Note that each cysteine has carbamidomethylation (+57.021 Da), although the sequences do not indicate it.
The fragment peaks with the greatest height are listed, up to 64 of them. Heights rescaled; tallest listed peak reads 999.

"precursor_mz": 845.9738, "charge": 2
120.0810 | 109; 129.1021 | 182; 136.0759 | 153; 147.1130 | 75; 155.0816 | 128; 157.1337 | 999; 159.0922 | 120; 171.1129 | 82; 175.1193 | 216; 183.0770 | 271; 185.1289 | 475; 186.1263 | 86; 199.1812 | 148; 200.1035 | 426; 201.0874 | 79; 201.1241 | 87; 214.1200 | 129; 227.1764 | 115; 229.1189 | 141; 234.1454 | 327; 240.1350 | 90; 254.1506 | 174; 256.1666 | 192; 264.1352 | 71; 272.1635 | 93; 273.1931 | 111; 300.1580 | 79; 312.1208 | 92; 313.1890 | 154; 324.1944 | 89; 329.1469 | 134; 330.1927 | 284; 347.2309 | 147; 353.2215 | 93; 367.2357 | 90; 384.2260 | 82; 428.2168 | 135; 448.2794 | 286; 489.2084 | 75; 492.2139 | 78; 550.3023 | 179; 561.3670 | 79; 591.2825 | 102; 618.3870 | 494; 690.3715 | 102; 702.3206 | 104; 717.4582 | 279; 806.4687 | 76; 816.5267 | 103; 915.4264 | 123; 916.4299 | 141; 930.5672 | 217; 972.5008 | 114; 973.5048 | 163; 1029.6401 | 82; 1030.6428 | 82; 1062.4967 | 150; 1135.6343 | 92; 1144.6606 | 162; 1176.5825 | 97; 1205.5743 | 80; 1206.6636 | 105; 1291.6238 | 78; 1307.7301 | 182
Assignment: AIAQYDVNVVGLTLSK
Match probability: 99%
Modifications: none | Monoisotopic mass: 1689.9301 Da | Mass error: +1.7 ppm | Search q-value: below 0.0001 | Order not shown by the fragments: A1-I2
Fragment ions:
  129.1021 y1-H2O
  136.0759 imm. Y
  147.1130 y1
  157.1337 a2
  171.1129 internal GL
  185.1289 b2
  186.1263 internal VN-CO
  200.1035 internal AQ
  201.1241 internal LS
  214.1200 internal VN
  234.1454 y2
  254.1506 internal GLT-H2O
  256.1666 b3
  272.1635 internal GLT
  313.1890 internal IAQ
  329.1469 internal DVN
  347.2309 y3
  384.2260 b4
  428.2168 internal DVNV
  448.2794 y4
  492.2139 internal YDVN
  561.3670 y5
  618.3870 y6
  717.4582 y7
  816.5267 y8
  930.5672 y9
  1029.6401 y10
  1030.6428 y10 iso1
  1144.6606 y11
  1307.7301 y12

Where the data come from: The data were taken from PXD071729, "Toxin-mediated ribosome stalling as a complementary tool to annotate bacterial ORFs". Sample organism: Mycobacterium tuberculosis H37Rv. The sample was digested using trypsin. Measurements were performed with Orbitrap Eclipse as the instrument.